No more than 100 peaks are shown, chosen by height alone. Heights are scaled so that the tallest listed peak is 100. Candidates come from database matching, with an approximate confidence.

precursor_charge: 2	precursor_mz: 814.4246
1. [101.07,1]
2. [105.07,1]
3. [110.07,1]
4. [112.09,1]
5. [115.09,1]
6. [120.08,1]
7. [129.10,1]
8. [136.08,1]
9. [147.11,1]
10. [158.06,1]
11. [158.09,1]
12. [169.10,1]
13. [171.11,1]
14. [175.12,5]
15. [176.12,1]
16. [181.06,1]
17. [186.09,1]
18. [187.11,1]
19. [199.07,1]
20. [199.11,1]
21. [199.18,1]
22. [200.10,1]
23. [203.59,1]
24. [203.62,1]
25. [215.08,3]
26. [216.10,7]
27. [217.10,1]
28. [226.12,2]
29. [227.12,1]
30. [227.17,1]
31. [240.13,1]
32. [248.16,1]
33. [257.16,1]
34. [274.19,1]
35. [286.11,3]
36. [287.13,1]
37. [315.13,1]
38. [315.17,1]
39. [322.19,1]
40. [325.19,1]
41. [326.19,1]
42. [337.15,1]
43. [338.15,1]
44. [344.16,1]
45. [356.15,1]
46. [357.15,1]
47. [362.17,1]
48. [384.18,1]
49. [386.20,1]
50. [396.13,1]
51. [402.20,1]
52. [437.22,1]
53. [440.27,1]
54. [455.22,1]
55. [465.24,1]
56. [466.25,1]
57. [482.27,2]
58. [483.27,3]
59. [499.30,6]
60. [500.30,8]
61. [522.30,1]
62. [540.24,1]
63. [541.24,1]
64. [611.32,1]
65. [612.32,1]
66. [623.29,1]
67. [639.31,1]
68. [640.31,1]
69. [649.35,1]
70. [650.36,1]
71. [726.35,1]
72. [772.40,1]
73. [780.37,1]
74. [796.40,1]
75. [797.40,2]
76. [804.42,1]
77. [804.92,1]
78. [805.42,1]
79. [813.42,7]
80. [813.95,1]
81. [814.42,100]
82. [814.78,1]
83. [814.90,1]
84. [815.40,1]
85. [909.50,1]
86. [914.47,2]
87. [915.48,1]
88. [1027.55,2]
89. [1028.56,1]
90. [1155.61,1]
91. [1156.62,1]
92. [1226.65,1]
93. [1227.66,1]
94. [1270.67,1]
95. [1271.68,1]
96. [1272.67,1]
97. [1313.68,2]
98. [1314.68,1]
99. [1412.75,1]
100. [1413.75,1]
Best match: SQVSAQITYQSLFR 0.99
Modified residues: none
Formula: C72H114N20O23
Theoretical neutral mass: 1626.8366 Da
Error: -1.2 ppm
Protein: SecA family profile domain-containing protein (PCOR1329_LOCUS61387, A0ABN9VXD9)
Protein positions: 97-110
Measured neutral mass: 1626.835 Da
Residues the ladder does not order: S1-Q2, T8-Y9, S11-L12
Fragment matches: prec 2+ (814.42), b2 (216.10), y1 (175.12), y7 (914.47), y11 (1313.68), y8 (1027.55), y9 (1155.61), b3 (315.17), y11 M+1 (1314.68), y6-NH3 (796.40), y7 M+1 (915.48), y10 (1226.65), y12 (1412.75), Imm-F (120.08), y8 M+1 (1028.56), y9 M+1 (1156.62), y1 M+1 (176.12), y4 (522.30), y5 (650.36), b2-NH3 (199.07), Imm-Q (101.07), y10 M+1 (1227.66), y1-NH3 (158.09), y12 M+1 (1413.75), Imm-Y (136.08), int(SAQ) (287.13), b4-H2O (384.18), b5-H2O (455.22), y2 (322.19), b2 M+1 (217.10), int(QVSA) (386.20), Imm-R-NH3 (112.09), b4 (402.20)

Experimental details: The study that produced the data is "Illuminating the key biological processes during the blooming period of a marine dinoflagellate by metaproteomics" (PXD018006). In terms of species, the sample is from Prorocentrum donghaiense. The sample: material: cells (field phytoplankton); setting: coastal sea, dinoflagellate bloom area; extract: tryptic peptides, high-pH reversed-phase fraction. The digest was prepared with trypsin. Note that the data were acquired on Q Exactive HF with HCD fragmentation.